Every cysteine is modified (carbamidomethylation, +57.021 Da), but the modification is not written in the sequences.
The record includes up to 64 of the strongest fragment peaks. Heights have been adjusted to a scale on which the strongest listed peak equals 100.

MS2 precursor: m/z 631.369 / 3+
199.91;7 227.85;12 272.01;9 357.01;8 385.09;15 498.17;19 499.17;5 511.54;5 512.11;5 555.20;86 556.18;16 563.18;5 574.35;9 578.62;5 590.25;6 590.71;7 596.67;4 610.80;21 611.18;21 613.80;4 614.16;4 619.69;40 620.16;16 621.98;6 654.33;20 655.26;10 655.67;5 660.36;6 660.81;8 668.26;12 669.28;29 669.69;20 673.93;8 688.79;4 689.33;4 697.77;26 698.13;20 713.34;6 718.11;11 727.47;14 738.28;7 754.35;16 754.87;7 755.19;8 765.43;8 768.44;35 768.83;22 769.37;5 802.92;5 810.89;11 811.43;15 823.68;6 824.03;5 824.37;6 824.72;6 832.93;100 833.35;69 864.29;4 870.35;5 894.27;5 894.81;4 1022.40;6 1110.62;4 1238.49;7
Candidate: NLETVRPIVSEVGLLPR [0.99]
Modifications: none; Molecular formula: C84H146N24O25; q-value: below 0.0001; Precursor neutral mass: 1891.085 Da; Order not shown by the fragments: N1-L2, P7-V9, S10-E11, P16-R17
Labelled peaks: y2 272.01; y3 385.09; y4 498.17; y5 555.20; y6 654.33; y8 870.35; y11++ 590.25; y12++ 668.26; y13++ 718.11; y14++ 768.44; y15++ 832.93; b2 227.85; b3 357.01; b6 713.34; b9 1022.40; b11 1238.49; b11++ 619.69; b12++ 669.28; b13++ 697.77; b14++ 754.35; b15++ 811.43; b11-H2O++ 610.80; b13-H2O++ 688.79; a2 199.91; y4 13C 499.17; y5 13C 556.18; y6 13C 655.26

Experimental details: Biological source: Rhizobium cf. leguminosarum. Sample details: material: whole cell lysate; treatment: sulfoquinovose. Protein cleavage by trypsin. Fragmentation by CID; spectra measured on LTQ Orbitrap Elite. Fragment m/z values are accurate only to about 0.5.